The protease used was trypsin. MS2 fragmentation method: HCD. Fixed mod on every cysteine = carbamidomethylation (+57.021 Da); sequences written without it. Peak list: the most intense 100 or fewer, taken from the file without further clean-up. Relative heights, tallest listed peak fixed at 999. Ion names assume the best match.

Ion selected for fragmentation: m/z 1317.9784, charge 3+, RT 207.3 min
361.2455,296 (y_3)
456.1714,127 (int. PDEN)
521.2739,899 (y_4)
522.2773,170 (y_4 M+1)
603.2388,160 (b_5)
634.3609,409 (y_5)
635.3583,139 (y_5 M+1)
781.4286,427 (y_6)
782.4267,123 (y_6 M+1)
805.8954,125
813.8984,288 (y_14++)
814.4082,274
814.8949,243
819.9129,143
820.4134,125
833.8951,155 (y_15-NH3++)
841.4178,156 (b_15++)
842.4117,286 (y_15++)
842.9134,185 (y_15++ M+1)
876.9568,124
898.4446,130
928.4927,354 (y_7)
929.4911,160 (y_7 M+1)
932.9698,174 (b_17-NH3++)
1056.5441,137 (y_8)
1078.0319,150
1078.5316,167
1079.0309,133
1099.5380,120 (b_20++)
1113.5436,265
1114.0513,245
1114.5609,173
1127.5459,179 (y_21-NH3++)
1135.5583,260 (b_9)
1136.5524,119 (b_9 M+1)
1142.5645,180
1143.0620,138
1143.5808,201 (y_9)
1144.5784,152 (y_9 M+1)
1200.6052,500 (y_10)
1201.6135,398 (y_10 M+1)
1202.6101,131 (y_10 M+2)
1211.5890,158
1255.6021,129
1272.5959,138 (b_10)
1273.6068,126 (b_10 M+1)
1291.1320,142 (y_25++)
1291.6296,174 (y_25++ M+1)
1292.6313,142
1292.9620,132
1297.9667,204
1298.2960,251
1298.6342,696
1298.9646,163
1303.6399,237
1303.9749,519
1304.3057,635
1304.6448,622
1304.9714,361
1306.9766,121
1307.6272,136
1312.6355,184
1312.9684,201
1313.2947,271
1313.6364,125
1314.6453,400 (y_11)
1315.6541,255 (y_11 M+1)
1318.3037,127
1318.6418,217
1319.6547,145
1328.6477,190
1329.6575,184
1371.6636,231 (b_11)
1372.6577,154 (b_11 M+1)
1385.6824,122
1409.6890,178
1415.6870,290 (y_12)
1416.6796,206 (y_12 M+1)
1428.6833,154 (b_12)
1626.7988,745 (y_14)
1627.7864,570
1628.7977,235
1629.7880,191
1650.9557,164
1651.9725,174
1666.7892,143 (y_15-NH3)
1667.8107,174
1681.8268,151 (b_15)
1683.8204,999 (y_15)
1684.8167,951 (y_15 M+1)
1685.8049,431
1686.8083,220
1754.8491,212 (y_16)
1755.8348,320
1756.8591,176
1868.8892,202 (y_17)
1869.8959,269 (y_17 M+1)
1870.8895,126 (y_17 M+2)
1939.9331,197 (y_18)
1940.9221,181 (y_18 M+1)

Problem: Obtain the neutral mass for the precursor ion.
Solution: The neutral mass is 3950.913 Da, from (m/z − 1.00728) × 3.

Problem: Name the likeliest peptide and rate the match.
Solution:
* FPDENFTLK(+43.01)HVGPGVLSMANAGPNTNGSQFFICTIK - very high, 99%

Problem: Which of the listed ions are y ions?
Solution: y3, y4, y5, y6, y7, y8, y9, y10, y11, y12, y14, y15, y16, y17, y18 and y25.

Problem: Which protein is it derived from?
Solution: Peptidyl-prolyl cis-trans isomerase F, mitochondrial (PPIF, P30405), residues 125 to 160.

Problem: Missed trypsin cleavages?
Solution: None were missed.